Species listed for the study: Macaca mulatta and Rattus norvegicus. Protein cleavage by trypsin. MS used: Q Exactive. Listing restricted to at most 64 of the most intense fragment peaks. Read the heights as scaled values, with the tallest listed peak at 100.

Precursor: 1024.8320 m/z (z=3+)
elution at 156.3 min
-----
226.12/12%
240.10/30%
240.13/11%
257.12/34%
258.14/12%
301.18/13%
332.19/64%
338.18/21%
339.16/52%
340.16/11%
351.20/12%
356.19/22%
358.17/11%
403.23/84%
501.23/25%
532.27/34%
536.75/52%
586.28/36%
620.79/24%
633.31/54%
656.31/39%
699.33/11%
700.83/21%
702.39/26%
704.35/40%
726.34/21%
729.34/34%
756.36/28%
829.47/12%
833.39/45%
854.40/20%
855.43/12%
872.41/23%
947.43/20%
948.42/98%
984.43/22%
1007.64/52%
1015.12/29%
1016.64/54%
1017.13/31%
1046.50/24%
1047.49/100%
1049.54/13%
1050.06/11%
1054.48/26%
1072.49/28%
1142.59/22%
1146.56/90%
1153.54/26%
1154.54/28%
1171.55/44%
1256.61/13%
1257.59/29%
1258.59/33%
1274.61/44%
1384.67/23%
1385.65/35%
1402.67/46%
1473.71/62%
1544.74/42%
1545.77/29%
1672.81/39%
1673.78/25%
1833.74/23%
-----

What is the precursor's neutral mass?
By the relation M = (m/z − 1.00728) × 3, M is 3071.474 Da.

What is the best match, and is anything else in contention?
QQVEGTTQEAVSAAGAAAQQVVDQ[Deamidated]ATEAGQK, 99%

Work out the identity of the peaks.
| m/z | ion |
|---|---|
| 240.10 | b2-NH3 |
| 257.12 | b2 |
| 258.14 | y2-NH3 |
| 332.19 | y3 |
| 338.18 | b3-H2O |
| 339.16 | b3-NH3 |
| 356.19 | b3 |
| 403.23 | y4 |
| 532.27 | y5 |
| 633.31 | y6 |
| 704.35 | y7 |
| 726.34 | b7-H2O |
| 833.39 | y8 |
| 854.40 | b8-H2O |
| 872.41 | b8 |
| 948.42 | y9 |
| 984.43 | b9-NH3 |
| 1047.49 | y10 |
| 1054.48 | b10-H2O |
| 1072.49 | b10 |
| 1146.56 | y11 |
| 1153.54 | b11-H2O |
| 1154.54 | b11-H2O isotope |
| 1171.55 | b11 |
| 1256.61 | y12-H2O |
| 1257.59 | y12-NH3 |
| 1258.59 | b12 |
| 1274.61 | y12 |
| 1384.67 | y13-H2O |
| 1385.65 | y13-NH3 |
| 1402.67 | y13 |
| 1473.71 | y14 |
| 1544.74 | y15 |
| 1672.81 | y17 |

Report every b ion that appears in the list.
b2, b3, b8, b10, b11 and b12.

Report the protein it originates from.
Adipose specific 2 (C10orf116, H9Z3L2, Macaca mulatta), residues 11 to 41.

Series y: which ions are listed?
y3, y4, y5, y6, y7, y8, y9, y10, y11, y12, y13, y14, y15 and y17.

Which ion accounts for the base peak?
m/z 1047.49 represents y10, namely the last 10 residues (VDQATEAGQK), charge 1+.